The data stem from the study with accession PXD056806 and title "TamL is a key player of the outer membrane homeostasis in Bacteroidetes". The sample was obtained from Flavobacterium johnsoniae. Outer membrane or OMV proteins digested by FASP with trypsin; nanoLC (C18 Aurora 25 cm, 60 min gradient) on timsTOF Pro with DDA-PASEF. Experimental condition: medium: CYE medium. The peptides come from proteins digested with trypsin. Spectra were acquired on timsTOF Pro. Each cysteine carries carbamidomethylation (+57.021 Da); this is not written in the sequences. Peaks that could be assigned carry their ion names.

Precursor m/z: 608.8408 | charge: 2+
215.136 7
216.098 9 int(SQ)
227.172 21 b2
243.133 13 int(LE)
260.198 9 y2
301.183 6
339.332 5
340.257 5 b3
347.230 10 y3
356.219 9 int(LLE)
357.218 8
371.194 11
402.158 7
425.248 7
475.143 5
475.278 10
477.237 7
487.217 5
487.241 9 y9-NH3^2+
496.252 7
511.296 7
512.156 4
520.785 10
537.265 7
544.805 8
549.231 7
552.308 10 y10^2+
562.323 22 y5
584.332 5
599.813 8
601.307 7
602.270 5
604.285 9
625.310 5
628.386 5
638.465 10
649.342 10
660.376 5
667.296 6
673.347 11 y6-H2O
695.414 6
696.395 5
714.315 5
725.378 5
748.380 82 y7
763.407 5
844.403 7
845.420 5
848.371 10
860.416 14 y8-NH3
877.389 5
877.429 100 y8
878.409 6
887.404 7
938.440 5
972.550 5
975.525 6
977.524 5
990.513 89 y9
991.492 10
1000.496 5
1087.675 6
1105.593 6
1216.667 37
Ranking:
1. LLLEGESQSLK (99%)
Calculated mass: 1215.6711 Da; Bonds covered: 7 of 10; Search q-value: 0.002; Neutral mass: 1215.667 Da; Stretches of unproven order: G5-E6, S7-Q8, L10-K11